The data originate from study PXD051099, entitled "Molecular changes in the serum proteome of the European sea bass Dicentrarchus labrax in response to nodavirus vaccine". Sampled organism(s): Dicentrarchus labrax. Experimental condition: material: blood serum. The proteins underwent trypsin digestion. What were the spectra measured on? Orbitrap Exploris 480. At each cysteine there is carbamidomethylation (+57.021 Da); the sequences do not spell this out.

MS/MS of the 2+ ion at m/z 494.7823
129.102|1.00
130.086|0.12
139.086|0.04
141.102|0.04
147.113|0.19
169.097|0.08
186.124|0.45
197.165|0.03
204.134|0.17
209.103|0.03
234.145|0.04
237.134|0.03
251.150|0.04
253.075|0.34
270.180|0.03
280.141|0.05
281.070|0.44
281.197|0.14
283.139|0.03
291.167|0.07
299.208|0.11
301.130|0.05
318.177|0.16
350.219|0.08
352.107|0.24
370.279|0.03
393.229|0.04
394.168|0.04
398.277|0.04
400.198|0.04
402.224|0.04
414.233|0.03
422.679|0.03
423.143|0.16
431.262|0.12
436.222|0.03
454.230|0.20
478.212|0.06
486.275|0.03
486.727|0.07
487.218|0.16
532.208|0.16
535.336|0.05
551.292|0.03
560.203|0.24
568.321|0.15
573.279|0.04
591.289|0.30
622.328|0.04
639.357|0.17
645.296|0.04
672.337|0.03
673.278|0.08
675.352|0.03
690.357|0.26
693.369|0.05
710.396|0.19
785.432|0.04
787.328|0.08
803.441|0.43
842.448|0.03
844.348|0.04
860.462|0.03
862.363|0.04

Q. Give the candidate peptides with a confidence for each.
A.
1. GKLVHYGSK: very strong

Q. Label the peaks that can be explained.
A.
ion	m/z
y1-H2O	129.10
y1-NH3	130.09
y1	147.11
b2-NH3	169.10
b2	186.12
y2	234.15
b3-H2O	281.20
y3	291.17
b3	299.21
int(LVH)	350.22
a4	370.28
b4	398.28
int(VHY)	400.20
y7++	402.22
y4-H2O	436.22
y4	454.23
b5	535.34
y5-H2O	573.28
y5	591.29
y6	690.36
y7-H2O	785.43
y7	803.44
b8	842.45

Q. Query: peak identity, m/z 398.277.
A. m/z 398.277: b4, the first 4 residues (GKLV), charge 1+.